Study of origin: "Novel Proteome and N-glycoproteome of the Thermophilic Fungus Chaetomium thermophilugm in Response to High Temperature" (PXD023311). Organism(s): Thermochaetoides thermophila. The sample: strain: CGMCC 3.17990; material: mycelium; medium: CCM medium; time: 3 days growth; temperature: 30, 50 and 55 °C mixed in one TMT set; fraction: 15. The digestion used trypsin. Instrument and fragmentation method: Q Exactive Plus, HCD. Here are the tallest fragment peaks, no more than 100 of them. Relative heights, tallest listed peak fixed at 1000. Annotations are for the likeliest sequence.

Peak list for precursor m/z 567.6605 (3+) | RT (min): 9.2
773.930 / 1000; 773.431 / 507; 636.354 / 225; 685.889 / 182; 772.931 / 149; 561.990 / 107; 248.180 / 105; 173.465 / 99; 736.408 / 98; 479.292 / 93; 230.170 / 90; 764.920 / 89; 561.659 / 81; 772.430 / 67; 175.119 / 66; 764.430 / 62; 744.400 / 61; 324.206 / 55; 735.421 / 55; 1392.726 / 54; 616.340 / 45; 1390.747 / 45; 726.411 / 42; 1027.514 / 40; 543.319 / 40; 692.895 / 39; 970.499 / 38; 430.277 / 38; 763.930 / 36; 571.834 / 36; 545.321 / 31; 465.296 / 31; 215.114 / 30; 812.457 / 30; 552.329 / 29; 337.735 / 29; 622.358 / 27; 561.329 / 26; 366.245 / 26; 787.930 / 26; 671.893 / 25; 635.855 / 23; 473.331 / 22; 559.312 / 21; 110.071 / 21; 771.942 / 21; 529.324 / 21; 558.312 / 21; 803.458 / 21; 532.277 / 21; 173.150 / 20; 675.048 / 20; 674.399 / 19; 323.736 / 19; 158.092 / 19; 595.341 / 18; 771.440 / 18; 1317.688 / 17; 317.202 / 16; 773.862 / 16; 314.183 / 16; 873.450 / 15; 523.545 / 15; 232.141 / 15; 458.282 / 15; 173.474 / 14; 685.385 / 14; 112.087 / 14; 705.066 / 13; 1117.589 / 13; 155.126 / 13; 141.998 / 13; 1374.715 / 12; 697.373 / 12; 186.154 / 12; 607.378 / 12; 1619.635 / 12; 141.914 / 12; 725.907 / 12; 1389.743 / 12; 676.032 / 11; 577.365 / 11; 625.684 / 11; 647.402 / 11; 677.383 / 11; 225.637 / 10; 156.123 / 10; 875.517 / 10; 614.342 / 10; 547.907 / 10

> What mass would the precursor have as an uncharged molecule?
1699.960 Da [(m/z − 1.00728) × 3].

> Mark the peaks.
mz,ion
112.087,Imm-R-NH3
158.092,y1-NH3
175.119,y1
215.114,y2-NH3
230.170,cleaved tag
232.141,y2
314.183,y3-NH3
317.202,b1
337.735,b2 2+
366.245,b3 2+
430.277,y4
479.292,b5 2+
543.319,b6 2+
559.312,y5
561.659,parent-H2O 3+
561.990,parent-NH3 3+
571.834,b7 2+
616.340,y6
636.354,b8 2+
677.383,b9-NH3 2+
685.889,b9 2+
692.895,y11 2+
726.411,b10-H2O 2+
735.421,b10 2+
744.400,y7
763.930,b11 2+
764.430,b11 2+ iso1
873.450,y8
970.499,y9
1027.514,y10

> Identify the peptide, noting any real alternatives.
[TMT6plex]-SK[TMT6plex]GPEQGEVVGR [near certain, 99%]

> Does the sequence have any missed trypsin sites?
Missed cleavage count: 1; located after K2.